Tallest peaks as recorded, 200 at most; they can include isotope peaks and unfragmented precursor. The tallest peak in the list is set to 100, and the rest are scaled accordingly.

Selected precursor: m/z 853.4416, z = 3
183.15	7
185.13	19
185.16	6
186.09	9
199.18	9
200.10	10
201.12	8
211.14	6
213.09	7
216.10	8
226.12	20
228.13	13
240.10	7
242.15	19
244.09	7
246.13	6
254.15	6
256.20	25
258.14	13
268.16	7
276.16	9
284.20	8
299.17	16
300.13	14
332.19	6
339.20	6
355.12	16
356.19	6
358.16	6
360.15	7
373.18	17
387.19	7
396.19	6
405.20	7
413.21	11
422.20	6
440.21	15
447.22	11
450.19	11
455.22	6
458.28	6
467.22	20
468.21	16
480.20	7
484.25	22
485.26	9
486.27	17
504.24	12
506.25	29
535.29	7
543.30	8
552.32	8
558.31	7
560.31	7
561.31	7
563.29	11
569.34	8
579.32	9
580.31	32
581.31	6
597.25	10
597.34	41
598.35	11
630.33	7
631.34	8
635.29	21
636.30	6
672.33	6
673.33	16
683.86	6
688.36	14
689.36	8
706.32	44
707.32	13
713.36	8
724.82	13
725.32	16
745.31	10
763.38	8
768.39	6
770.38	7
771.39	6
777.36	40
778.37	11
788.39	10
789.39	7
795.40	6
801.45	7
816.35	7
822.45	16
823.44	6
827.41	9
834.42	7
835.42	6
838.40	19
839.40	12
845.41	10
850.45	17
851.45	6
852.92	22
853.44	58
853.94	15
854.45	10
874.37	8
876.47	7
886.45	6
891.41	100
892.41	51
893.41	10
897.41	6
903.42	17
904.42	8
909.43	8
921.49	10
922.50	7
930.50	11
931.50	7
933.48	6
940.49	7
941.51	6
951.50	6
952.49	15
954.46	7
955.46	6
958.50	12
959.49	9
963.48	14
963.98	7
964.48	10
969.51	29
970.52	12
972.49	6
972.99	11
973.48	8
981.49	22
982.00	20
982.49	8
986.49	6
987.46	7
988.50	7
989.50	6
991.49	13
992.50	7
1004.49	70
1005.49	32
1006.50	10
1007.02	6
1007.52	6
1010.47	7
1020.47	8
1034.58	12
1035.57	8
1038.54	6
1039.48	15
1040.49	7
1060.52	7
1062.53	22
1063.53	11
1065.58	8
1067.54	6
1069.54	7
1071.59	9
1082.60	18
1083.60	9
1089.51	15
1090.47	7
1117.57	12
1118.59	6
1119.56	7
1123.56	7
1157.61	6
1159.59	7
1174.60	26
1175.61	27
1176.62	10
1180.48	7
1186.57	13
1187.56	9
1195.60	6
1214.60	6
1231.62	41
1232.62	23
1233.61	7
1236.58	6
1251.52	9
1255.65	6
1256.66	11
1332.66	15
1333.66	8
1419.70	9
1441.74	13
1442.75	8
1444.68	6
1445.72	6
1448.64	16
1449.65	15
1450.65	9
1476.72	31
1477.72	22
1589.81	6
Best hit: ALNGQLPQFIGSTGGLLNAAETEEK
P(correct): 99%
Modifications: none | Chemical formula: C111H180N30O39 | Theoretical neutral mass: 2557.3024 Da | Error: +0.2 ppm | Backbone bonds with an ion: 21 of 24 | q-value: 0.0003 | Neutral mass: 2557.303 Da | Cleavage: one end was not made by the enzyme
Fragment annotation: y2 +EK 276.16, y3 +E 405.20, y4 +T 506.25, y5 +E 635.29, y6 +A 706.32, y7 +A 777.36, y8 +N 891.41, y9 +L 1004.49, y10 +L 1117.57, y11 +G 1174.60, y12 +G 1231.62, y13 +T 1332.66, y14 +S 1419.70, y15 +G 1476.72, y16 +I 1589.81, y16 2+ 795.40, y19 2+ +PQF 981.49, b2 +AL 185.13, b3 +N 299.17, b4 +G 356.19, b5 +Q 484.25, b6 +L 597.34, b8 +PQ 822.45, b9 +F 969.51, b10 +I 1082.60, b15 1441.74, y2-H2O 258.14, y3-H2O 387.19, y8-NH3 874.37, y9-H2O 986.49, y9-NH3 987.46, y12-NH3 1214.60, y19-H2O 2+ 972.49, y19-NH3 2+ 972.99, b5-NH3 467.22, b6-H2O 579.32, b6-NH3 580.31, b9-H2O 951.50, b9-NH3 952.49, b10-NH3 1065.58, a6 569.34, prec 3+ 853.44, LP-CO internal 183.15, GQ internal 186.09, LP internal 211.14, TGG internal 216.10, PQ internal 226.12, LN internal 228.13, QL internal 242.15, GLL internal 284.20, NGQ internal 300.13, QLP internal 339.20, PQF internal 373.18, LNGQ internal 413.21, LPQF internal 486.27, PQFIG internal 543.30, b5 isotope 485.26, b6-NH3 isotope 581.31, y6 isotope 707.32, y7 isotope 778.37, y8 isotope 892.41, y8 2nd isotope 893.41, b9 isotope 970.52, y19 2+ isotope 982.00, y9 isotope 1005.49, y9 2nd isotope 1006.50, b10 isotope 1083.60, y10 isotope 1118.59, y11 isotope 1175.61, y11 2nd isotope 1176.62, y12 isotope 1232.62, y12 2nd isotope 1233.61, y13 isotope 1333.66, b15 isotope 1442.75, y15 isotope 1477.72

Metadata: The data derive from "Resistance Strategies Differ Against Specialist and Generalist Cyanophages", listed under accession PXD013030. Experimental condition: organism: Synechococcus; treatment: cyanophage infection. For digestion, trypsin was used. Instrument: Q Exactive (fragmentation by HCD).